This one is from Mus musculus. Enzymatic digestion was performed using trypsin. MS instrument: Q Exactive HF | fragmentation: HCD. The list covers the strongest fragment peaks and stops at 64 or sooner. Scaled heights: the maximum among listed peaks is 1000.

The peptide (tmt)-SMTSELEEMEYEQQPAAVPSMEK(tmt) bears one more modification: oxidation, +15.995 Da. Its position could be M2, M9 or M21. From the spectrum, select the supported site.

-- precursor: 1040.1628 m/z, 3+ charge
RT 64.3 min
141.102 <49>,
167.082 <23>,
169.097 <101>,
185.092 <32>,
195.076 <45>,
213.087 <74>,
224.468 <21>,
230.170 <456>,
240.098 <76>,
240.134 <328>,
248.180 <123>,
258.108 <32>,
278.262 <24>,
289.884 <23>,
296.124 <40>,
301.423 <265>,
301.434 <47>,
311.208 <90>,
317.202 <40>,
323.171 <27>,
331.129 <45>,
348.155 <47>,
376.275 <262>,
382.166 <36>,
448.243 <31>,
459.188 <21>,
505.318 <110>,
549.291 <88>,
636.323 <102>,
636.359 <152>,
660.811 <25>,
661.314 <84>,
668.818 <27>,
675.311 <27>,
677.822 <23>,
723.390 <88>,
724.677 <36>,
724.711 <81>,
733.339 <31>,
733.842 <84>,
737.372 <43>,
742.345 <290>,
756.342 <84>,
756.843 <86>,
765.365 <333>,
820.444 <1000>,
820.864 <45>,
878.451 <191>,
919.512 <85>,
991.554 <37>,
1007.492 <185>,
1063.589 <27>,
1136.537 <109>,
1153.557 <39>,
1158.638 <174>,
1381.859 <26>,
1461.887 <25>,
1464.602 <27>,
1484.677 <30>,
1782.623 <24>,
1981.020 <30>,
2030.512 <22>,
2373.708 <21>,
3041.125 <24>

The modification is on M9: (tmt)-SMTSELEEM(ox)EYEQQPAAVPSMEK(tmt). b5 at 765.365, b6 at 878.451 and b7 at 1007.492 will fit M9 but will not fit M2. Looking at y3 at 636.359, y5 at 820.444 and y9 at 1158.638, the match is with M9, not with M21.

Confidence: secure, 99%
Peaks accounted for:
376.28: y1
505.32: y2
636.36: y3
723.39: y4
820.44: y5
919.51: y6
1158.64: y9
317.20: b1
448.24: b2
549.29: b3
636.32: b4
765.37: b5
878.45: b6
1007.49: b7
1136.54: b8
737.37: a5
141.10: int(PA-CO)
167.08: int(PS-H2O)
169.10: int(PA)
185.09: int(PS)
240.10: int(EQ-H2O)
240.13: int(PAA)
258.11: int(EQ)
230.17: whole tag